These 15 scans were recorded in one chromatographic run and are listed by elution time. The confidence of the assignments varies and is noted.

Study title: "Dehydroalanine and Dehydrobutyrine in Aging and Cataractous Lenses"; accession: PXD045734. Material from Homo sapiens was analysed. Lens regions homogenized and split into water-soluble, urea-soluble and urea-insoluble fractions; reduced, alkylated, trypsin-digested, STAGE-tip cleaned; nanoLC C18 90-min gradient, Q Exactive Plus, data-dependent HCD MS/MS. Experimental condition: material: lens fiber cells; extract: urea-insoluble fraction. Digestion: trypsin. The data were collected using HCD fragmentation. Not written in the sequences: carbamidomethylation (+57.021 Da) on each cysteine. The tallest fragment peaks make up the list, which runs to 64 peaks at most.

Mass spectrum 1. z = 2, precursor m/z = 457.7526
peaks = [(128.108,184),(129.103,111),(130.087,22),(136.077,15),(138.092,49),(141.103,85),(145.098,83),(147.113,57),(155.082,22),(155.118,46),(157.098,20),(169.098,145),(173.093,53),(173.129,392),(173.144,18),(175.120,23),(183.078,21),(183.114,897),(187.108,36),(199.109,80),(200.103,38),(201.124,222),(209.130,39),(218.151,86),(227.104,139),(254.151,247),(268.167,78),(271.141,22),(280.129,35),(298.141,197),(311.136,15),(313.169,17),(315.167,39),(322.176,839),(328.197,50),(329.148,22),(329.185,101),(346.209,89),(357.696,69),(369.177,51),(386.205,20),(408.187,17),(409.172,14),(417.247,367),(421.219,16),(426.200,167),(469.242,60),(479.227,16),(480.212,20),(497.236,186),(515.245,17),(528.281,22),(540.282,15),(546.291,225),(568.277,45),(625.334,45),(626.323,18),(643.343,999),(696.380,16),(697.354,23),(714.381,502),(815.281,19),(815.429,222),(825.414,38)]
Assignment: VTAPEAQAK, confident, 99%
Share of listed intensity explained: 89%
Backbone bonds with an ion: 8 of 8
Protein's organism: Homo sapiens
Annotated peaks: 129.10 y_1-H2O+; 130.09 y_1-NH3+; 141.10 int AP-CO; 145.10 int TA-CO; 147.11 y_1+; 155.08 int TA-H2O; 169.10 int AP; 173.09 int TA; 173.13 a_2+; 183.11 b_2-H2O+; 199.11 int PE-CO; 200.10 int AQ; 201.12 b_2+; 209.13 y_4++; 218.15 y_2+; 227.10 int PE; 254.15 b_3-H2O+; 271.14 int AQA; 280.13 int APE-H2O; 298.14 int APE; 311.14 int EAQ-H2O; 313.17 y_6-H2O++; 322.18 y_6++; 328.20 y_3-H2O+; 329.15 int EAQ; 329.19 y_3-NH3+; 346.21 y_3+; 357.70 y_7++; 369.18 int APEA; 417.25 y_4+; 426.20 int PEAQ; 497.24 int PEAQA; 528.28 y_5-H2O+; 546.29 y_5+; 625.33 y_6-H2O+; 626.32 y_6-NH3+; 643.34 y_6+; 697.35 b_7+; 714.38 y_7+; 815.43 y_8+

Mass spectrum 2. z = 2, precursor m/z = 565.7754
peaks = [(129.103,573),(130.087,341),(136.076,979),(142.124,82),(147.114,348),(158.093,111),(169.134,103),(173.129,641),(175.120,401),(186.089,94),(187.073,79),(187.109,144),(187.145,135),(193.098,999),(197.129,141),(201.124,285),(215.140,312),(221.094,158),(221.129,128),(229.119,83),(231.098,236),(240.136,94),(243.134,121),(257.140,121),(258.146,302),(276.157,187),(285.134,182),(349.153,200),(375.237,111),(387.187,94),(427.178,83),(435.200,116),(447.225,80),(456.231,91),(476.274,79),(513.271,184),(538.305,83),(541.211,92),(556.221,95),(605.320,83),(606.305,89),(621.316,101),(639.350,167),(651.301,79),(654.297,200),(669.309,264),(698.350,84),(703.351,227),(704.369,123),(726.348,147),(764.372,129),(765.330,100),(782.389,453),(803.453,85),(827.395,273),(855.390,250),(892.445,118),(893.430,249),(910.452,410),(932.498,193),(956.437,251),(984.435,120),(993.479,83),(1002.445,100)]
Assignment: GYQLLEEEK plus a sodium ion in place of a proton (+21.982 Da), site not determined, fairly confident, 90%
Protein's organism: Homo sapiens
Annotated peaks: 129.10 y_1-H2O+; 130.09 y_1-NH3+; 136.08 imm Y; 147.11 y_1+; 193.10 a_2+; 215.14 int LE-CO; 221.09 b_2+; 243.13 int LE; 258.15 y_2-H2O+; 276.16 y_2+; 349.15 b_3+; 427.18 y_3+; 556.22 y_4+; 651.30 y_5-H2O+; 669.31 y_5+; 704.37 b_6+; 782.39 y_6+; 827.40 a_7+; 855.39 b_7+; 892.45 y_7-H2O+; 893.43 y_7-NH3+; 910.45 y_7+; 956.44 a_8+; 984.44 b_8+

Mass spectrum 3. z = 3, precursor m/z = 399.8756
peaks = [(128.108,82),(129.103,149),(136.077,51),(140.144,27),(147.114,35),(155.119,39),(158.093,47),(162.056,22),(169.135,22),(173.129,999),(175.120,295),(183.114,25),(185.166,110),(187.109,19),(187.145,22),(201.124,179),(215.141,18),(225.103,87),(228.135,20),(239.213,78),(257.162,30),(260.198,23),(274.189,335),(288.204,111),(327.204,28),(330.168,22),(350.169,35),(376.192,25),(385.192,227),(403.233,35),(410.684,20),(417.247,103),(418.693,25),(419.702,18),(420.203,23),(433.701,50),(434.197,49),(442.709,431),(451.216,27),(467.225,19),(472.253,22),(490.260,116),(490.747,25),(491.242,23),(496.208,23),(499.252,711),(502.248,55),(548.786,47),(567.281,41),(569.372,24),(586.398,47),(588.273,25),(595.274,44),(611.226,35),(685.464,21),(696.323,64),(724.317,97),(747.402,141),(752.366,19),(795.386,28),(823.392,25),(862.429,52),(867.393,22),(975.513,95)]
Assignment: TVLDSGISEVR plus a sodium ion in place of a proton (+21.982 Da), site not determined, fairly confident, 90%
Protein's organism: Homo sapiens
Annotated peaks: 158.09 y_1-NH3+; 173.13 a_2+; 175.12 y_1+; 183.11 b_2-H2O+; 201.12 b_2+; 257.16 y_2-NH3+; 274.19 y_2+; 330.17 int ISE; 350.17 int VLD(+21.98); 403.23 y_3+; 433.70 y_8-H2O++; 434.20 y_8-NH3++; 442.71 y_8++; 451.22 b_4+; 472.25 y_4-H2O+; 490.26 y_4+; 499.25 y_9++; 548.79 y_10++; 567.28 a_6+; 595.27 b_6+; 747.40 y_7+; 795.39 b_8+; 867.39 y_8-NH3+

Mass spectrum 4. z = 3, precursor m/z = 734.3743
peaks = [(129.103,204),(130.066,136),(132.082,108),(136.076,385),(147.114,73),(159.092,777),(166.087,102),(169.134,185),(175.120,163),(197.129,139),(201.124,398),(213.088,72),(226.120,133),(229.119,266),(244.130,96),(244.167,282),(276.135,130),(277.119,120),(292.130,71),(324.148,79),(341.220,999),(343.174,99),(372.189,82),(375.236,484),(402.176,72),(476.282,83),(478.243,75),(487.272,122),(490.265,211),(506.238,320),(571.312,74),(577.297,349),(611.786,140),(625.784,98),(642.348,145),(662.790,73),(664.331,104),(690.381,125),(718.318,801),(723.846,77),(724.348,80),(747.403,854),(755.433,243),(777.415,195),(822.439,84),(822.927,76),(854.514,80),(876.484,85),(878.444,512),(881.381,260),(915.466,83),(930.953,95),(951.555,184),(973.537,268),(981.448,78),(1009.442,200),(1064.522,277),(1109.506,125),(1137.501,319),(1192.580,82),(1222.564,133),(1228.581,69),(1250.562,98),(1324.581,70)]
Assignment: DKQWHLEGSFPVLATEPPK + a sodium ion in place of a proton (+21.982 Da) (site open), fairly confident, 90%
Protein's organism: Homo sapiens
Annotated peaks: 129.10 y_1-H2O+; 147.11 y_1+; 159.09 imm W; 226.12 b_2-H2O+; 244.13 b_2+; 244.17 y_2+; 292.13 int GSF; 341.22 y_3+; 372.19 b_3+; 402.18 int HLE(+21.98); 476.28 y_9++; 571.31 y_5+; 625.78 b_10++; 642.35 y_6+; 723.85 b_12++; 724.35 b_12++ M+1; 755.43 y_7+; 915.47 y_16++; 930.95 b_16++; 951.56 y_9+; 1222.56 a_10+; 1250.56 b_10+

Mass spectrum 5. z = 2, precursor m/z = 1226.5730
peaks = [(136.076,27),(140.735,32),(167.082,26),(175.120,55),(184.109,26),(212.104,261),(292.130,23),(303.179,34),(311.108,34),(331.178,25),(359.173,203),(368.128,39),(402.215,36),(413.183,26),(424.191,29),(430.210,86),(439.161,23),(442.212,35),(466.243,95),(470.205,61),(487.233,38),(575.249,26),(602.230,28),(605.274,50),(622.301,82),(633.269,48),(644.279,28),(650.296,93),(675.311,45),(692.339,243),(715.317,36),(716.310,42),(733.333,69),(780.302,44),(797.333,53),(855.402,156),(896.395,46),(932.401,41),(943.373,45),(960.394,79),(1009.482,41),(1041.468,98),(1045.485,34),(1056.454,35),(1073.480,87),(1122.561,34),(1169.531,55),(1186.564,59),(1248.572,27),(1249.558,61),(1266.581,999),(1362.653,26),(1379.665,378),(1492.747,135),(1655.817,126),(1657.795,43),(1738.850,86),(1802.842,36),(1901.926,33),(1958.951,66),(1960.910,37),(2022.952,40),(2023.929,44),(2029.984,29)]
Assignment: PNFAGYM(+15.99)YILPQGEYPEYQR, fairly confident, 95%
Share of listed intensity explained: 89%
Backbone bonds with an ion: 16 of 19
Protein's organism: Homo sapiens
Annotated peaks: 136.08 imm Y; 175.12 y_1+; 184.11 a_2+; 212.10 b_2+; 292.13 int YQ; 303.18 y_2+; 311.11 int YM(+15.99); 331.18 a_3+; 359.17 b_3+; 368.13 int GYM(+15.99); 402.22 a_4+; 413.18 b_4-NH3+; 424.19 int M(+15.99)YI; 430.21 b_4+; 466.24 y_3+; 470.21 b_5-NH3+; 487.23 b_5+; 575.25 int PQGEY; 622.30 a_6+; 633.27 b_6-NH3+; 650.30 b_6+; 675.31 y_5-NH3+; 692.34 y_5+; 733.33 b_7-CH4SO+; 780.30 b_7-NH3+; 797.33 b_7+; 855.40 y_6+; 896.40 b_8-CH4SO+; 932.40 a_8+; 943.37 b_8-NH3+; 960.39 b_8+; 1009.48 b_9-CH4SO+; 1041.47 y_8+; 1045.49 a_9+; 1056.45 b_9-NH3+; 1073.48 b_9+; 1122.56 b_10-CH4SO+; 1169.53 y_9+; 1186.56 b_10+; 1248.57 y_10-H2O+; 1249.56 y_10-NH3+; 1266.58 y_10+; 1379.67 y_11+; 1492.75 y_12+; 1655.82 y_13+; 1738.85 y_14-CH4SO+; 1802.84 y_14+; 1901.93 y_15-CH4SO+; 2029.98 y_17-CH4SO+

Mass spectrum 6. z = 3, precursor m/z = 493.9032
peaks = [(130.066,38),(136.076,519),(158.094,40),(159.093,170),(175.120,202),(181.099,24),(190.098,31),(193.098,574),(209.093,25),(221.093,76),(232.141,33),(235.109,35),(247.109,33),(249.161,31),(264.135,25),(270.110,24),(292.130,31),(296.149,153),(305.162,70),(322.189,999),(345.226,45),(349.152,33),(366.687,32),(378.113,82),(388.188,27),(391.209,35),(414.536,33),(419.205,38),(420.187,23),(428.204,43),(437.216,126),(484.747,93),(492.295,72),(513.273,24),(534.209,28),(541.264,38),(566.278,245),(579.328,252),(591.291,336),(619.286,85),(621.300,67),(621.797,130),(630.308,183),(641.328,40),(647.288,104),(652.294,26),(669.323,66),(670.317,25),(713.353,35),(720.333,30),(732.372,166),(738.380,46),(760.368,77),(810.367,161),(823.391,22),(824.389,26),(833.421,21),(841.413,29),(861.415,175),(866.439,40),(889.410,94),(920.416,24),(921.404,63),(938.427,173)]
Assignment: no confident match

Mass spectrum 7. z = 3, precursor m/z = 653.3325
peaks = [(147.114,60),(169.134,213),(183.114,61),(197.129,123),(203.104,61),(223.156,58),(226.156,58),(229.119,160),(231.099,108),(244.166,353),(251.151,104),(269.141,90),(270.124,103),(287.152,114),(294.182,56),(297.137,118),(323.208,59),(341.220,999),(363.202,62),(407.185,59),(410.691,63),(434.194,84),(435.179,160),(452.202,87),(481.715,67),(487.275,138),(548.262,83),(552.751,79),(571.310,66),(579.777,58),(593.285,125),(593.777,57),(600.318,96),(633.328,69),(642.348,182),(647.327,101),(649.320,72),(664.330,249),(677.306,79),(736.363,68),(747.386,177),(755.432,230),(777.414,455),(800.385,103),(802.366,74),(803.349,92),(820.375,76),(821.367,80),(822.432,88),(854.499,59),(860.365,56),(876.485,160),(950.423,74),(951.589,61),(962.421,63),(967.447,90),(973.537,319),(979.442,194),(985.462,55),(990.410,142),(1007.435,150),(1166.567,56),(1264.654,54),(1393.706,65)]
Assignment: unidentified

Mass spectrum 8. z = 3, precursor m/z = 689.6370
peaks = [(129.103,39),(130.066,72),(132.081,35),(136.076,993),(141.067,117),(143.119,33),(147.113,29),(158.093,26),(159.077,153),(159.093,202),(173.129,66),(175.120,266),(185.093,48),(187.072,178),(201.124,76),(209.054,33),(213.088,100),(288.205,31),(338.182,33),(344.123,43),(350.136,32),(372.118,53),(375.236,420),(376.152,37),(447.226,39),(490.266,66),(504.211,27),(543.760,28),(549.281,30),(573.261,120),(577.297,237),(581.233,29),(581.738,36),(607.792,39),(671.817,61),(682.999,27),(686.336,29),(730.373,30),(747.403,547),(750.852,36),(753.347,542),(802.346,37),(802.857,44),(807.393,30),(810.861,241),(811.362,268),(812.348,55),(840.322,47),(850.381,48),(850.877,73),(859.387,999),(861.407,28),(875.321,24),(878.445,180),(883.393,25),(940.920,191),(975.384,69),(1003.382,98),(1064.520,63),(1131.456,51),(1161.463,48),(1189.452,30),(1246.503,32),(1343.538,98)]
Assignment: unidentified

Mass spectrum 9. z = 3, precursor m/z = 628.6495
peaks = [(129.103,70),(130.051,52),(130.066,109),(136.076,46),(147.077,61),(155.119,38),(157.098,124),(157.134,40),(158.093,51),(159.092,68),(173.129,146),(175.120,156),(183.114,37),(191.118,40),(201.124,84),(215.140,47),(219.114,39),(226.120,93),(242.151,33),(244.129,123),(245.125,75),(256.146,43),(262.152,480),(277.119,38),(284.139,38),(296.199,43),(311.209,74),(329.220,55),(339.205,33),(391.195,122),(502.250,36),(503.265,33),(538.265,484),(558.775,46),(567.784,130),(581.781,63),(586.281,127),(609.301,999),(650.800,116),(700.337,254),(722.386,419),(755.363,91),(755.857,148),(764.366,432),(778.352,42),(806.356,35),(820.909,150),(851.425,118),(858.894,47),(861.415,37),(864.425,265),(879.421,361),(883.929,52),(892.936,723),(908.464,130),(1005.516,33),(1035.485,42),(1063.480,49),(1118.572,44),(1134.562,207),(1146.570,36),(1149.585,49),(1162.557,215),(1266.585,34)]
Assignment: VGSIQVESGPWLAFESR and a sodium ion in place of a proton (+21.982 Da), position not fixed by the fragments, fairly confident, 90%
Protein's organism: Homo sapiens
Annotated peaks: 129.10 a_2+; 157.10 b_2+; 158.09 y_1-NH3+; 159.09 imm W; 173.13 int SI-CO; 175.12 y_1+; 183.11 int SI-H2O; 191.12 int AF-CO; 201.12 int SI; 219.11 int AF; 226.12 b_3-H2O+; 242.15 int IQ; 244.13 b_3+; 245.13 y_2-NH3+; 256.15 int PW-CO; 262.15 y_2+; 277.12 int FE; 284.14 int PW; 339.21 b_4-H2O+; 391.20 y_3+; 503.27 y_8++; 538.27 y_4+; 609.30 y_5+; 650.80 y_11++; 700.34 y_12++; 722.39 y_6+; 755.36 y_13-H2O++; 755.86 y_13-NH3++; 764.37 y_13++; 820.91 y_14++; 851.43 a_9+; 861.42 b_9-H2O+; 864.43 y_15++; 879.42 b_9+; 883.93 y_16-H2O++; 892.94 y_16++; 908.46 y_7+; 1005.52 y_8+; 1134.56 a_11+; 1162.56 b_11+

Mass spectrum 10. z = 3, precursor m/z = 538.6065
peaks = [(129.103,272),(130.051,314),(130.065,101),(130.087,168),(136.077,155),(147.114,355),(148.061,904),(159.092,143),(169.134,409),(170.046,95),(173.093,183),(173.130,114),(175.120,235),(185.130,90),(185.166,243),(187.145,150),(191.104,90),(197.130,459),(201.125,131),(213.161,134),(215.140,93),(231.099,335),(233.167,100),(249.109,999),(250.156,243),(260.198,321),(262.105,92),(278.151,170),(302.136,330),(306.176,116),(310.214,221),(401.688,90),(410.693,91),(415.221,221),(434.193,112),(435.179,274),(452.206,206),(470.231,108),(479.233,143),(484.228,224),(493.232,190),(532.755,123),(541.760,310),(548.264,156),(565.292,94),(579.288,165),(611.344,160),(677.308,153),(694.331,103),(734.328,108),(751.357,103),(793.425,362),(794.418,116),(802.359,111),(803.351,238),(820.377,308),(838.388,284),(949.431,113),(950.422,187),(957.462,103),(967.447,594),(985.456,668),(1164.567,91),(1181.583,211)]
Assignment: QWHLEGSFPVLATE, confident, 99%
Share of listed intensity explained: 67%
Backbone bonds with an ion: 10 of 13
Protein's organism: Homo sapiens
Annotated peaks: 130.05 y_1-H2O+; 148.06 y_1+; 159.09 imm W; 169.13 int PV-CO; 173.09 int AT; 185.13 int LA; 185.17 int VL-CO; 197.13 int PV; 213.16 int VL; 231.10 y_2-H2O+; 249.11 y_2+; 302.14 y_3-H2O+; 310.21 int PVL; 410.69 b_7-H2O++; 415.22 y_4-H2O+; 434.19 b_3-H2O+; 435.18 b_3-NH3+; 452.21 b_3+; 484.23 b_8-H2O++; 493.23 b_8++; 532.76 b_9-H2O++; 541.76 b_9++; 548.26 b_4-NH3+; 565.29 b_4+; 611.34 y_6-H2O+; 677.31 b_5-NH3+; 694.33 b_5+; 734.33 b_6-NH3+; 751.36 b_6+; 820.38 b_7-H2O+; 838.39 b_7+; 957.46 a_8+; 967.45 b_8-H2O+; 985.46 b_8+; 1181.58 b_10+

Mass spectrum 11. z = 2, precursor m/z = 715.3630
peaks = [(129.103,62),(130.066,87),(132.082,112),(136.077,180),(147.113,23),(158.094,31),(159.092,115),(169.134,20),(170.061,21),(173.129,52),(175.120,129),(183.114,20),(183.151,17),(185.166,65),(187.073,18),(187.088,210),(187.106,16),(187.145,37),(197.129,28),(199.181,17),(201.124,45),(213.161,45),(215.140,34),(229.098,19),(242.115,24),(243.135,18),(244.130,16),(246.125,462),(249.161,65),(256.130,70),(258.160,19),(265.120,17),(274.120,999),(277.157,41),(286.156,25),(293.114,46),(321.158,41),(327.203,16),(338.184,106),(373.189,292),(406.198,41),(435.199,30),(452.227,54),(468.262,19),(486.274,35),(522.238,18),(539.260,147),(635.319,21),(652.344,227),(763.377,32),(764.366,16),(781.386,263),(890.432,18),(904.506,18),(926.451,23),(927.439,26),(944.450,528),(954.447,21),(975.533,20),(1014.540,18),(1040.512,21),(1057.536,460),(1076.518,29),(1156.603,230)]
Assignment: SWVLYELSNYR, confident, 99%
Share of listed intensity explained: 84%
Backbone bonds with an ion: 9 of 10
Protein's organism: Homo sapiens
Annotated peaks: 136.08 imm Y; 158.09 y_1-NH3+; 159.09 imm W; 173.13 int LS-CO; 175.12 y_1+; 183.11 int LS-H2O; 185.17 int VL-CO; 201.12 int LS; 213.16 int VL; 215.14 int EL-CO; 243.14 int EL; 246.13 a_2+; 249.16 int LY-CO; 258.16 int WV-CO; 265.12 int YE-CO; 274.12 b_2+; 277.16 int LY; 286.16 int WV; 293.11 int YE; 321.16 y_2-NH3+; 338.18 y_2+; 373.19 b_3+; 406.20 int LYE; 435.20 y_3-NH3+; 452.23 y_3+; 468.26 b_4-H2O+; 486.27 b_4+; 522.24 y_4-NH3+; 539.26 y_4+; 635.32 y_5-NH3+; 652.34 y_5+; 763.38 y_6-H2O+; 764.37 y_6-NH3+; 781.39 y_6+; 944.45 y_7+; 1040.51 y_8-NH3+; 1057.54 y_8+; 1156.60 y_9+

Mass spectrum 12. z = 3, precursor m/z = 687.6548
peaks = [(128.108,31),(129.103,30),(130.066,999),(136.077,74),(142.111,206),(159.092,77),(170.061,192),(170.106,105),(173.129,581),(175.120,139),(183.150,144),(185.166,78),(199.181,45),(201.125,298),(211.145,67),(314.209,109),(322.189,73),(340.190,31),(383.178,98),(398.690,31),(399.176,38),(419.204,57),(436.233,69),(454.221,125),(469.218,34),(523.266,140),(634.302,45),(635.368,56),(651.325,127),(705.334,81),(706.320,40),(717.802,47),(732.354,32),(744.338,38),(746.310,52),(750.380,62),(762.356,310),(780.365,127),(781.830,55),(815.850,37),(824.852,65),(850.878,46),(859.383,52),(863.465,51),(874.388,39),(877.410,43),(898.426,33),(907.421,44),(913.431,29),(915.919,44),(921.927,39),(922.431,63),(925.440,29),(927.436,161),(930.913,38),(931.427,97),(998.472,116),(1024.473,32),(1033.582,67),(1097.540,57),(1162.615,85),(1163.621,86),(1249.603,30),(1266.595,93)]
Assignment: no peptide assigned

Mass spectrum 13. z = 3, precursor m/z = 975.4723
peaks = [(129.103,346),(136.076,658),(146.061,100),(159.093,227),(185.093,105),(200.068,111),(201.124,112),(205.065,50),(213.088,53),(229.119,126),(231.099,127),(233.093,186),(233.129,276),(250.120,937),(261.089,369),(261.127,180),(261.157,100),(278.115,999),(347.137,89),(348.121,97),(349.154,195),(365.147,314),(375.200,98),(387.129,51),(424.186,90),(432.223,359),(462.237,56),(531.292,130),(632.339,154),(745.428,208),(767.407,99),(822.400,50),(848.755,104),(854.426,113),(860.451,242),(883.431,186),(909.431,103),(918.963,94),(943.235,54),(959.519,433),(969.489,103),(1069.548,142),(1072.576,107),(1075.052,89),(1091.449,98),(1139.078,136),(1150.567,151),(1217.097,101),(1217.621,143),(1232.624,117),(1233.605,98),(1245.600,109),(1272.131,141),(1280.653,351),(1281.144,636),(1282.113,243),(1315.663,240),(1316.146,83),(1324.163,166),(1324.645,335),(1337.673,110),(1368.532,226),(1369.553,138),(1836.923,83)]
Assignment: NYSPYYNTIDDLKDQIVDLTVGNNK, carrying a sodium ion in place of a proton (+21.982 Da) at an undetermined site, fairly confident, 90%
Protein's organism: Homo sapiens
Annotated peaks: 129.10 y_1-H2O+; 136.08 imm Y; 185.09 int SP; 201.12 int TV; 229.12 int DL; 233.13 int PY-CO; 250.12 a_2+; 261.09 b_2-NH3+; 261.13 int PY; 261.16 y_2+; 278.12 b_2+; 347.14 b_3-H2O+; 348.12 b_3-NH3+; 365.15 b_3+; 375.20 y_3+; 424.19 int PYY; 432.22 y_4+; 531.29 y_5+; 632.34 y_6+; 745.43 y_7+; 860.45 y_8+; 959.52 y_9+; 1150.57 y_20++; 1272.13 y_22-NH3++; 1280.65 y_22++; 1281.14 y_22++ M+1; 1324.16 y_23++; 1368.53 b_11+

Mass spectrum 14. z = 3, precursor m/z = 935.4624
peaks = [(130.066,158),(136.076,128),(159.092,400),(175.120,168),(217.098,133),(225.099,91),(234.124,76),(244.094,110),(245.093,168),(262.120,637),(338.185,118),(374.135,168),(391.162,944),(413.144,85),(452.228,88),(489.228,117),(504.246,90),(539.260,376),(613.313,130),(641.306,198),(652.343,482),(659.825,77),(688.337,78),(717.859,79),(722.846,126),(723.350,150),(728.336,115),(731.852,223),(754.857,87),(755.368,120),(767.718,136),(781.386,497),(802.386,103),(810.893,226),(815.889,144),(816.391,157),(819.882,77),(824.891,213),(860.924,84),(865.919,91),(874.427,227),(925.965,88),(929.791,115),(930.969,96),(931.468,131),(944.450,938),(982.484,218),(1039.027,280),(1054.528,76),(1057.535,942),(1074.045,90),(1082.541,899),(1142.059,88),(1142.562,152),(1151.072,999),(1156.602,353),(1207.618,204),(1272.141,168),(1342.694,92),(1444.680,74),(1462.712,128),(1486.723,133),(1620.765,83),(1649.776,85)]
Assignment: FNEIHSLNVLEGSWVLYELSNYR + a sodium ion in place of a proton (+21.982 Da) (site open), fairly confident, 90%
Protein's organism: Homo sapiens
Annotated peaks: 136.08 imm Y; 159.09 imm W; 175.12 y_1+; 225.10 int HS; 234.12 a_2+; 244.09 int NE; 245.09 b_2-NH3+; 262.12 b_2+; 338.19 y_2+; 374.14 b_3-NH3+; 391.16 b_3+; 452.23 y_3+; 504.25 b_4+; 539.26 y_4+; 613.31 a_5+; 641.31 b_5+; 652.34 y_5+; 659.83 b_11++; 688.34 b_12++; 722.85 b_13-H2O++; 723.35 b_13-H2O++ M+1; 728.34 b_6+; 731.85 b_13++; 781.39 y_6+; 815.89 b_14-H2O++; 816.39 b_14-H2O++ M+1; 824.89 b_14++; 865.92 b_15-NH3++; 874.43 b_15++; 929.79 parent-NH3+++; 930.97 b_16++; 931.47 b_16++ M+1; 944.45 y_7+; 982.48 y_16++; 1039.03 y_17++; 1054.53 b_9+; 1057.54 y_8+; 1082.54 y_18++; 1142.06 y_19-H2O++; 1142.56 y_19-NH3++; 1151.07 y_19++; 1156.60 y_9+; 1207.62 y_20++; 1272.14 y_21++; 1342.69 y_10+; 1444.68 b_13-H2O+

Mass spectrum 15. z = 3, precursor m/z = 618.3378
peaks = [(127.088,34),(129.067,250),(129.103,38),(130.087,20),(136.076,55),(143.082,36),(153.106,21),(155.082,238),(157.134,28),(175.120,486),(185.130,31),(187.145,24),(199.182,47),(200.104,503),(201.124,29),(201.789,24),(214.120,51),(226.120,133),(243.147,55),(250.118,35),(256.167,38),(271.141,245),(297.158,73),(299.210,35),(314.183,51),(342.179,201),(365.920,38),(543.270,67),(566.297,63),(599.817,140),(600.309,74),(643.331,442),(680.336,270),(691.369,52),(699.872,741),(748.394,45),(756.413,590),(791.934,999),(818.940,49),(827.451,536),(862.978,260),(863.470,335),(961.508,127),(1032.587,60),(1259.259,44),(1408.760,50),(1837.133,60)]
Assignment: no reliable match